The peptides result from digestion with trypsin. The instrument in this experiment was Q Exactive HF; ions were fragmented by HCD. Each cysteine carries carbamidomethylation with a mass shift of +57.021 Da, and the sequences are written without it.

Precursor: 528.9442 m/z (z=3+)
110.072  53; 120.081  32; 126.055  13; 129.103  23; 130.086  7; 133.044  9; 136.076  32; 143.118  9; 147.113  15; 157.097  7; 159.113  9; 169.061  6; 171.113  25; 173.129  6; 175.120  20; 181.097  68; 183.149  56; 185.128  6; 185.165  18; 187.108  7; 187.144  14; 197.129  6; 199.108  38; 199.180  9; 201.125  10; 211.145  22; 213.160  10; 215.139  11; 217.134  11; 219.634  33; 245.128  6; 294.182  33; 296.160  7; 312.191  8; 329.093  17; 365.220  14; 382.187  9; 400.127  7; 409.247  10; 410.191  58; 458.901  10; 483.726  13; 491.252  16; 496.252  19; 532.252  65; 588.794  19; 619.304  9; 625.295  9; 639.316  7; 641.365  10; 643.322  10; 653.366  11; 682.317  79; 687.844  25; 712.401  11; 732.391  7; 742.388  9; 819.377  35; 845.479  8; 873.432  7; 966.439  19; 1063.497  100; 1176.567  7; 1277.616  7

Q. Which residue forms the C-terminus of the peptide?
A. R (arginine).

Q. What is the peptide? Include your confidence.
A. {"LPPTLPFHGESAYR": "firm"}

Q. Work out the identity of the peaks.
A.
110.072 immonium H
120.081 immonium F
136.076 immonium Y
171.113 internal-PT-CO
175.120 y1
181.097 internal-PT-H2O
183.149 a2
187.144 internal-TL-CO
197.129 internal-TL-H2O
199.108 internal-PT
211.145 b2
215.139 internal-TL
217.134 internal-PF-CO
245.128 internal-PF
294.182 internal-PTL-H2O
296.160 internal-PPT
312.191 internal-PTL
382.187 internal-PFH
409.247 b4
410.191 y7 2+
458.901 y12 3+
483.726 y8 2+
491.252 y13 3+
496.252 y4
532.252 y9 2+
588.794 y10 2+
625.295 y5
639.316 y11 2+
653.366 internal-PPTLPF
682.317 y6
687.844 y12 2+
819.377 y7
966.439 y8
1063.497 y9